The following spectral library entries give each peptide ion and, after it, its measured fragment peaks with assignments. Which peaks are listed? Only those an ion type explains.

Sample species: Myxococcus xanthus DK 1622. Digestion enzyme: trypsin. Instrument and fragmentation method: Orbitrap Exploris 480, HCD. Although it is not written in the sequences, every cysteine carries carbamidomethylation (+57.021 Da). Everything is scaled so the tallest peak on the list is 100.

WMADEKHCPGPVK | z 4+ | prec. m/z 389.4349
290.13,"19"(a2)  343.24,"57"(y3)  351.19,"40"(y9^3)  385.18,"33"(precursor-NH3^4)
385.43,"37"(precursor-NH3^4 isotope)  413.20,"24"(y11^3)  456.88,"25"(y12^3)  497.31,"88"(y5)
526.27,"30"(y9^2)  583.79,"47"(y10^2)  619.30,"100"(y11^2)  657.34,"20"(y6)
794.41,"19"(y7)
Assignment confidence: very strong, 99%